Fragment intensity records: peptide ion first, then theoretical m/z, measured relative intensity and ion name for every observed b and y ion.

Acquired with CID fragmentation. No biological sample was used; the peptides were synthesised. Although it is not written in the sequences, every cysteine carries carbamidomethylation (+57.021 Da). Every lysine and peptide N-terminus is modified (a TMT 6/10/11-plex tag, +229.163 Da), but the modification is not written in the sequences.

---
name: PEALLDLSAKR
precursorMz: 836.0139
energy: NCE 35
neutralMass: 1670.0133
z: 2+
mz: [803.530, 868.498, 640.387, 1215.762, 456.266, 527.303, 748.958, 918.557, 1031.641, 753.471, 1496.909, 690.446, 1144.725, 608.385, 981.582, 402.269, 603.414, 532.377, 1068.614, 1344.805, 1139.651]
h: [1.00, 0.70, 0.14, 0.14, 0.13, 0.12, 0.12, 0.12, 0.12, 0.11, 0.10, 0.08, 0.08, 0.07, 0.04, 0.03, 0.03, 0.02, 0.02, 0.02, 0.01]
ion: ["y5", "b6", "b4", "y9", "b2", "b3", "b10^2", "y6", "y7", "b5", "b10", "y4", "y8", "y9^2", "b7", "y5^2", "y3", "y2", "b8", "y10", "b9"]

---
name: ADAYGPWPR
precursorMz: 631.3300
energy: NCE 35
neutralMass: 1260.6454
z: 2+
mz: [416.234, 846.426, 990.488, 707.356, 650.335, 961.453, 487.271, 612.325, 775.389, 301.207, 272.172, 555.304, 804.409, 1087.541, 423.716, 458.251]
h: [1.00, 1.00, 0.48, 0.31, 0.18, 0.18, 0.16, 0.15, 0.13, 0.11, 0.08, 0.08, 0.05, 0.04, 0.02, 0.01]
ion: ["b2", "y7", "b7", "b5", "b4", "y8", "b3", "y5", "y6", "b1", "y2", "y4", "b6", "b8", "y7^2", "y3"]

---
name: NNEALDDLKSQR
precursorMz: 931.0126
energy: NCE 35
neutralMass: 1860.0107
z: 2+
mz: [860.552, 886.447, 975.578, 1001.474, 587.299, 1274.727, 843.957, 658.336, 771.420, 1090.605, 1203.689, 637.867, 747.467, 1686.906, 344.213, 458.256, 759.410, 1517.812, 488.293, 602.348, 1114.558, 1403.769, 736.411, 1471.816, 390.210, 702.388, 779.927]
h: [1.00, 0.89, 0.86, 0.83, 0.24, 0.20, 0.15, 0.12, 0.12, 0.12, 0.08, 0.06, 0.06, 0.06, 0.05, 0.05, 0.05, 0.05, 0.04, 0.04, 0.04, 0.04, 0.03, 0.03, 0.02, 0.02, 0.01]
ion: ["y5", "b6", "y6", "b7", "b3", "y9", "b11^2", "b4", "b5", "y7", "y8", "y9^2", "y4", "b11", "b1", "b2", "y11^2", "y11", "y6^2", "y8^2", "b8", "y10", "b9^2", "b9", "y3", "y10^2", "b10^2"]

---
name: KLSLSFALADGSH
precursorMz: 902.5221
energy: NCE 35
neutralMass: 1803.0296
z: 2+
mz: [752.961, 824.987, 603.387, 1504.914, 659.929, 781.471, 1318.850, 695.447, 1648.967, 1205.766, 1389.887, 567.868, 587.428, 486.194, 787.544, 817.384, 987.660, 415.157, 1134.729, 300.130, 700.512, 1561.935, 599.278, 670.315, 1104.532, 1217.616, 1017.500]
h: [1.00, 0.58, 0.36, 0.29, 0.28, 0.28, 0.23, 0.17, 0.17, 0.16, 0.15, 0.10, 0.09, 0.08, 0.08, 0.08, 0.08, 0.07, 0.07, 0.06, 0.06, 0.06, 0.05, 0.05, 0.04, 0.04, 0.02]
ion: ["b10^2", "b12^2", "b7^2", "b10", "b8^2", "b11^2", "b8", "b9^2", "b12", "b7", "b9", "b6^2", "b1", "y5", "b3", "y8", "b5", "y4", "b6", "y3", "b2", "b11", "y6", "y7", "y11", "y12", "y10"]

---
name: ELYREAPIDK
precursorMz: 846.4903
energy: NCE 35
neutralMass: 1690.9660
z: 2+
mz: [1316.705, 658.856, 376.276, 667.388, 701.440, 772.477, 920.504, 991.541, 359.213, 791.461, 901.519, 472.297, 491.303, 1201.678, 635.360, 610.845, 1333.768, 460.756, 544.801, 601.343, 604.387, 1057.620, 1088.594, 1220.684, 496.274]
h: [1.00, 0.82, 0.71, 0.45, 0.18, 0.17, 0.11, 0.11, 0.07, 0.07, 0.07, 0.05, 0.05, 0.05, 0.04, 0.03, 0.03, 0.02, 0.02, 0.02, 0.02, 0.02, 0.02, 0.02, 0.01]
ion: ["b9", "b9^2", "y1", "y9^2", "y4", "y5", "b5", "b6", "b1", "b4", "y6", "b2", "y2", "b8", "b3", "y8^2", "y9", "b5^2", "b7^2", "b8^2", "y3", "y7", "b7", "y8", "b6^2"]

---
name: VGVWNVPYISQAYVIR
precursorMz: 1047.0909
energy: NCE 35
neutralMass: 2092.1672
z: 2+
mz: [1209.663, 884.519, 785.451, 1608.853, 485.328, 836.462, 1308.731, 1422.774, 1764.943, 671.408, 386.260, 1257.719, 1144.635, 329.239, 1919.063, 949.547, 1707.922, 1112.610, 1543.847, 1805.979, 387.271, 550.335, 621.372, 1706.910, 749.430, 1344.751]
h: [1.00, 0.70, 0.49, 0.22, 0.18, 0.13, 0.13, 0.13, 0.12, 0.11, 0.08, 0.08, 0.06, 0.05, 0.05, 0.04, 0.04, 0.03, 0.03, 0.03, 0.02, 0.02, 0.02, 0.02, 0.01, 0.01]
ion: ["y10", "b6", "b5", "y13", "b3", "y7", "y11", "y12", "y15", "b4", "b2", "b9", "b8", "b1", "b15", "y8", "y14", "y9", "b12", "b14", "y3", "y4", "y5", "b13", "y6", "b10"]

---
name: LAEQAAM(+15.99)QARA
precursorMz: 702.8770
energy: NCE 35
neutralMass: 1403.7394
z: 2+
mz: [671.393, 658.353, 543.334, 813.467]
h: [1.00, 0.03, 0.02, 0.01]
ion: ["b4", "b10^2", "b3", "b6"]

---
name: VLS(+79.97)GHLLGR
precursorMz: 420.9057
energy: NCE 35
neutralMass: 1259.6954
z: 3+
mz: [458.309, 410.197, 326.698, 345.224, 402.204, 466.739, 232.140, 298.187, 515.288, 175.119, 229.658, 329.239, 442.323, 543.799, 666.343, 609.321]
h: [1.00, 0.86, 0.85, 0.73, 0.58, 0.22, 0.16, 0.14, 0.09, 0.05, 0.04, 0.04, 0.02, 0.02, 0.02, 0.01]
ion: ["y4", "y7^2", "y6^2", "y3", "b5^2", "y8^2", "y2", "y5^2", "b7^2", "y1", "y4^2", "b1", "b2", "b8^2", "b4", "b3"]

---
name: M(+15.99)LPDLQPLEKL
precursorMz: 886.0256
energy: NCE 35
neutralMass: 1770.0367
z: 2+
mz: [820.478, 828.539, 1281.762, 1069.682, 641.384, 702.369, 1282.691, 377.206, 489.360, 490.290, 943.512, 1394.846, 697.926, 956.598]
h: [1.00, 0.70, 0.70, 0.60, 0.40, 0.40, 0.40, 0.20, 0.20, 0.20, 0.20, 0.20, 0.10, 0.10]
ion: ["b10^2", "y5", "y9", "y7", "y9^2", "b4", "b9", "b1", "y2", "b2", "b6", "y10", "y10^2", "y6"]